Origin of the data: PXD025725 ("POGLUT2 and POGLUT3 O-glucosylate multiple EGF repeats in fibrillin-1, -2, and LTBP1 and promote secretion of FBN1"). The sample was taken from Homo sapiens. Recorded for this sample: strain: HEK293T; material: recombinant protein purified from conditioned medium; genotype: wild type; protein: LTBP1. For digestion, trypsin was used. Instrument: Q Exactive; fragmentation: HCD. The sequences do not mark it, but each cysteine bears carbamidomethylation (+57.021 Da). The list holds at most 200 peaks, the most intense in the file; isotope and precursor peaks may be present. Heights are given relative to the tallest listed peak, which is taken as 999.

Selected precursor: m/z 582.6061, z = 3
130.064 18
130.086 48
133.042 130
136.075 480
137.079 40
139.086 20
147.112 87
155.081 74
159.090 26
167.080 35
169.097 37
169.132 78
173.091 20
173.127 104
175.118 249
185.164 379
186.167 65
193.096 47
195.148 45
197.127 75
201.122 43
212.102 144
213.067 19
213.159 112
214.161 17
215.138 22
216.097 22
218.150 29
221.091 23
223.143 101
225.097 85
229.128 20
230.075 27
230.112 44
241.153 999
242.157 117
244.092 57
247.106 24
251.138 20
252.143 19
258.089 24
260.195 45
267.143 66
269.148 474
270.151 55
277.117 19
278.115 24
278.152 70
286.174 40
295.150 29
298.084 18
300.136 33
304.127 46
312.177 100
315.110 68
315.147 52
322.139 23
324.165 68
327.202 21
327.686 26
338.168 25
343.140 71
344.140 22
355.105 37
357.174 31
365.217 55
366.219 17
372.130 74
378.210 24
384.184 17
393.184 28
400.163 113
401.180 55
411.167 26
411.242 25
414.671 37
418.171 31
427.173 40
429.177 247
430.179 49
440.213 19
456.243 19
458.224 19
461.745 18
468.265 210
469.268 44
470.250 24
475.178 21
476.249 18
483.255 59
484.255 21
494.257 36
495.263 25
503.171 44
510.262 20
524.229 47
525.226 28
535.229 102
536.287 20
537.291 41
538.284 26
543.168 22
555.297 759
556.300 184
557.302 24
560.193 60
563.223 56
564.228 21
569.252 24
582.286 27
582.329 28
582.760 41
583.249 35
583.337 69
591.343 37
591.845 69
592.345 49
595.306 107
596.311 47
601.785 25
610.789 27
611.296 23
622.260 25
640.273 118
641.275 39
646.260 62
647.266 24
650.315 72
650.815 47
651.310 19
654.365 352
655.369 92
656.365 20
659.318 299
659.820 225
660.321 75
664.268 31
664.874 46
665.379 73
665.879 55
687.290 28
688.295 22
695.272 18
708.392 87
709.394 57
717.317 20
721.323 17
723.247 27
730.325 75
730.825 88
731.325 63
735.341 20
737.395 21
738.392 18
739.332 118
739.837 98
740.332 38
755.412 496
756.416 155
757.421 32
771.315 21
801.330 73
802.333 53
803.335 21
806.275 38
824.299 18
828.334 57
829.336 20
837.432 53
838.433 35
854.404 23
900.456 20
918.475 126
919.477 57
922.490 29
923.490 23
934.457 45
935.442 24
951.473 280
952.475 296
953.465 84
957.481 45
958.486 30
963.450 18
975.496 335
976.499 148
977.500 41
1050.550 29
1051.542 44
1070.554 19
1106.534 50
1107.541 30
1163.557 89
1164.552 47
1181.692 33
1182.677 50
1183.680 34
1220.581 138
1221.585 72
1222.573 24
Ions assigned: imm(C(cam)) (133.04); imm(Y) (136.08); imm(Y) M+1 (137.08); PG internal (155.08); TV-CO internal (173.13); y1 (175.12); GY-CO internal (193.10); TV internal (201.12); PGG internal (212.10); GY internal (221.09); a2 (241.15); a2 M+1 (242.16); b2-H2O (251.14); CP internal (258.09); b2 (269.15); b2 M+1 (270.15); y5²⁺ (278.15); y2-NH3 (295.15); GYT-H2O internal (304.13); y2 (312.18); CPG internal (315.11); GYT internal (322.14); y6²⁺ (327.69); PGGM internal (343.14); PGGM internal M+1 (344.14); CPGG internal (372.13); y7²⁺ (378.21); PGGMG internal (400.16); a3 (401.18); b3-H2O (411.17); y3 (411.24); b3 (429.18); b3 M+1 (430.18); y4 (468.27); y4 M+1 (469.27); y5-H2O (537.29); y5 (555.30); y5 M+1 (556.30); y5 M+2 (557.30); PGGMGY internal (563.22); PGGMGY internal M+1 (564.23); y12-H2O²⁺ (601.79); y12²⁺ (610.79); y12²⁺ M+1 (611.30); b6-H2O (622.26); b6 (640.27); b6 M+1 (641.28); y13-H2O²⁺ (650.32); y13-H2O²⁺ M+1 (650.82); y6 (654.37); y6 M+1 (655.37); y13²⁺ (659.32); y13²⁺ M+1 (659.82); y13²⁺ M+2 (660.32); y14-H2O²⁺ (730.33); y14-NH3²⁺ (730.83); y14-NH3²⁺ M+1 (731.33); y7-H2O (737.40); y7-H2O M+1 (738.39); y14²⁺ (739.33); y14²⁺ M+1 (739.84); y14²⁺ M+2 (740.33); y7 (755.41); y7 M+1 (756.42); y7 M+2 (757.42); b7 (771.32); b8 (828.33); b8 M+1 (829.34); y8-H2O (900.46); y8 (918.48); y8 M+1 (919.48); y9-H2O (957.48); y9-H2O M+1 (958.49); y9 (975.50); y9 M+1 (976.50); y9 M+2 (977.50); y10 (1106.53); y10 M+1 (1107.54); y11 (1163.56); y11 M+1 (1164.55); y12 (1220.58); y12 M+1 (1221.59)
Sequence: [Delta:H(2)C(2)]-EICPGGMGYTVSGVHR
Conf.: good, 85%
Not ruled out: another sequence or form (speculative, 15%)
Calculated mass: 1744.8025 Da
Bond coverage: 14 of 15
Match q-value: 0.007
Protein match: Latent-transforming growth factor beta-binding protein 1 (LTBP1, Q14766)
Taxon: Homo sapiens
Order not fixed by the main ion series: E1-I2